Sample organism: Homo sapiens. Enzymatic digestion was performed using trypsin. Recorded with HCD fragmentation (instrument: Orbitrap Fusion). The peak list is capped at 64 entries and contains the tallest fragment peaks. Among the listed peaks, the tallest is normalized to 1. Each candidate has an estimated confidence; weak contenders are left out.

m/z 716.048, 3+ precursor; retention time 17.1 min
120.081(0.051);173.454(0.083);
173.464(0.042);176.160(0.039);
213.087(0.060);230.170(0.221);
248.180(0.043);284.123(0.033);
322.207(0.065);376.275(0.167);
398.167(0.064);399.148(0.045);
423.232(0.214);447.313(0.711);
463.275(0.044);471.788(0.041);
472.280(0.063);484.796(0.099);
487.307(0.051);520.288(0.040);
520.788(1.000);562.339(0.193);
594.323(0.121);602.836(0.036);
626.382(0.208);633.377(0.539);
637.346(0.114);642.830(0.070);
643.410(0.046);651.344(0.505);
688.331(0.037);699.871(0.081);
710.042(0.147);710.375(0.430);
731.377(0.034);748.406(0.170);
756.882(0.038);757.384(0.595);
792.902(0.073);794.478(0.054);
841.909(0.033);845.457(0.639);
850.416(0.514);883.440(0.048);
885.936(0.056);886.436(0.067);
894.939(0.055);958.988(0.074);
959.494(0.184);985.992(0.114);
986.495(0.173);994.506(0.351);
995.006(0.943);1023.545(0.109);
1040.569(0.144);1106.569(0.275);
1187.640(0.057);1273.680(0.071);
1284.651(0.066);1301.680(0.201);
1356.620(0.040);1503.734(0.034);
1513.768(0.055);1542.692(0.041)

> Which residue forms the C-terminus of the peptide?
Lysine, symbol K.

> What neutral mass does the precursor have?
The expression (m/z − 1.00728) × 3 evaluates to 2145.122 Da.

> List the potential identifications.
[TMT6plex]-GTVRPANDFNPDADAK[TMT6plex]
Probability correct: 0.99

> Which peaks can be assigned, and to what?
* 120.081 = imm. F
* 213.087 = internal PD
* 230.170 = cleaved tag
* 284.123 = internal PDA
* 322.207 = b4++
* 376.275 = y1
* 398.167 = internal PAND
* 399.148 = internal PDAD
* 423.232 = y6++
* 447.313 = y2
* 463.275 = b7++
* 487.307 = b3
* 520.788 = b8++
* 562.339 = y3
* 594.323 = b9++
* 626.382 = b4-NH3
* 633.377 = y4
* 642.830 = b10-NH3++
* 643.410 = b4
* 651.344 = b10++
* 699.871 = b11++
* 710.042 = parent-H2O+++
* 710.375 = parent-NH3+++
* 731.377 = y5-NH3
* 748.406 = y5
* 757.384 = b12++
* 792.902 = b13++
* 794.478 = b6-NH3
* 841.909 = b14-NH3++
* 845.457 = y6
* 850.416 = b14++
* 885.936 = b15++
* 886.436 = b15++ 13C
* 959.494 = y7
* 1023.545 = b8-NH3
* 1040.569 = b8
* 1106.569 = y8
* 1187.640 = b9
* 1273.680 = a10
* 1284.651 = b10-NH3
* 1301.680 = b10
* 1503.734 = y12
* 1513.768 = b12